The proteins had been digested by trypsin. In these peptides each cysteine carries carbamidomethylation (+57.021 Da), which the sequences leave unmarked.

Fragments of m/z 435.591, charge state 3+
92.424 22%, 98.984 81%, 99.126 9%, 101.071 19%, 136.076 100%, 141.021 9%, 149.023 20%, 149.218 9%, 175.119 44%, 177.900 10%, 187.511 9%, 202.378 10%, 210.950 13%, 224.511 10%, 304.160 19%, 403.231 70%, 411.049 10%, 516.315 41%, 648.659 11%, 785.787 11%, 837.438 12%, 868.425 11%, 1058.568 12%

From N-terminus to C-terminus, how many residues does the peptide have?
It contains 11 residues.

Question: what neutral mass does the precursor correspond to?
1303.751 Da, i.e. (m/z − 1.00728) × 3.

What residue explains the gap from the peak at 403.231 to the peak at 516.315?
For a gap of 113.084, the match is leucine or isoleucine (L/I), with residue mass 113.084.

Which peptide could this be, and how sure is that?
{"LLQIASYLVER": "99%"}

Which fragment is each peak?
175.119: y1 +R, 304.160: y2 +E, 403.231: y3 +V, 516.315: y4 +L, 837.438: y7 +ASY, 101.071: imm(Q), 136.076: imm(Y)

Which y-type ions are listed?
y1, y2, y3, y4 and y7.

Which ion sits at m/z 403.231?
Peak at m/z 403.231, assigned y3: the last 3 residues (VER), charge 1+.